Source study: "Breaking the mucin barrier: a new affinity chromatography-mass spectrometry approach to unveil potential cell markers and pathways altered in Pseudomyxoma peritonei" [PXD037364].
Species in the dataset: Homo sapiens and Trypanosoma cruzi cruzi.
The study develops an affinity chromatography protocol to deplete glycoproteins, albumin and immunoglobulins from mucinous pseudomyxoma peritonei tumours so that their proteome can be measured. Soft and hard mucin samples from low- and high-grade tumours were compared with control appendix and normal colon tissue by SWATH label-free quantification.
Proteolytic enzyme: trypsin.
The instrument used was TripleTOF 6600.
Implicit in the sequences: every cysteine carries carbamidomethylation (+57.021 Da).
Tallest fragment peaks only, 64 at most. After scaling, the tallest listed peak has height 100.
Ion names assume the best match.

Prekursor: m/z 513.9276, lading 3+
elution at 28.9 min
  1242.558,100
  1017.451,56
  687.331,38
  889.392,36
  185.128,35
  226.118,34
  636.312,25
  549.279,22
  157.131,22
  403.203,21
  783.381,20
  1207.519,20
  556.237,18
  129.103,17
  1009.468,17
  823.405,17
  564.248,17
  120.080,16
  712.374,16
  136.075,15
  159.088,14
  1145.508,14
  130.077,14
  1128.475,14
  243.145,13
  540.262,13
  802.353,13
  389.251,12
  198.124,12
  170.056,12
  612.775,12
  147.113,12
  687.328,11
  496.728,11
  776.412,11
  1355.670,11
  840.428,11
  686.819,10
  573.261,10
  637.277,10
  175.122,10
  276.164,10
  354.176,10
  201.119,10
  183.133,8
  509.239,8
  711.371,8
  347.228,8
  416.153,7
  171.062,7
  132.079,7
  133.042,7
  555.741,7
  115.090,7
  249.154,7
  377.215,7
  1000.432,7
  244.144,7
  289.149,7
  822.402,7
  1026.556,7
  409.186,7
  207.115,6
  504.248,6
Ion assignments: y1 175.12, y3 403.20, y4 540.26, y5 687.33, y6 802.35, y7 889.39, y8 1017.45, y9 1145.51, y9^2+ 573.26, y10 1242.56, b2 185.13, y8-NH3 1000.43, y9-NH3 1128.48, y9-H2O^2+ 564.25, y10-H2O^2+ 612.78, a2 157.13, internal-PQ-CO 198.12, internal-PQ 226.12, internal-PQQ 354.18, internal-PQQSD 556.24, imm. F 120.08
Proposed peptides: {"LAIPQQSDFHNNR": "99%"}
Elemental formula: C66H102N22O21
Calculated mass: 1538.7590 Da
Precursor error: +1.3 ppm
Backbone bonds with an ion: 10 of 12
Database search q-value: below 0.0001
Species: Homo sapiens
Observed mass: 1538.761 Da
Residues whose order the peaks leave open: L1-A2